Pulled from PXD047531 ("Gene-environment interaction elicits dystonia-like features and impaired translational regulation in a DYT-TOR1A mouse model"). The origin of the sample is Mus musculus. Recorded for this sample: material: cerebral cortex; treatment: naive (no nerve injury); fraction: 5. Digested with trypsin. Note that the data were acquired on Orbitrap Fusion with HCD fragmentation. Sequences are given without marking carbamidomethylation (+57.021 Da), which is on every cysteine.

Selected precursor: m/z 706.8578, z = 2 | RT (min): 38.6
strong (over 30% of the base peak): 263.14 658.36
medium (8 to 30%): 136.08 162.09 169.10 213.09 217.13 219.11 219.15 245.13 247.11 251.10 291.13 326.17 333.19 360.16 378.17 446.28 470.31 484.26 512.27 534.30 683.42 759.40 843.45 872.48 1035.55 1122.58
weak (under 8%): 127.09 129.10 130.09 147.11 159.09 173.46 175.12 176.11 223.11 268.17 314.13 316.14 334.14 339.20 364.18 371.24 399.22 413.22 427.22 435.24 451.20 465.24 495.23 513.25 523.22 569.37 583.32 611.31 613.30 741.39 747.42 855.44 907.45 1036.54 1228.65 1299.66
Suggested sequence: (+26)-TYSYLTPDLWK
Reliability: 85%
Other candidates: none of these [15%]
Calculated monoisotopic mass: 1411.7024 Da
Backbone bonds with an ion: 8 of 10
Protein: Small ribosomal subunit protein uS5 (Rps2, P25444)
Location: 247-257
Taxon: Mus musculus
Observed mass: 1411.701 Da
Residues whose order the peaks leave open: T1-Y2, P7-D8
Labelled peaks:
147.11 → y1
333.19 → y2
446.28 → y3
658.36 → y5
759.40 → y6
872.48 → y7
1035.55 → y8
1122.58 → y9
291.13 → b2
378.17 → b3
129.10 → y1-H2O
130.09 → y1-NH3
741.39 → y6-H2O
360.16 → b3-H2O
523.22 → b4-H2O
263.14 → a2
213.09 → PD internal
223.11 → YS-CO internal
251.10 → YS internal
314.13 → TPD internal
326.17 → PDL internal
427.22 → LTPD internal
465.24 → SYLT internal
136.08 → immonium Y
159.09 → immonium W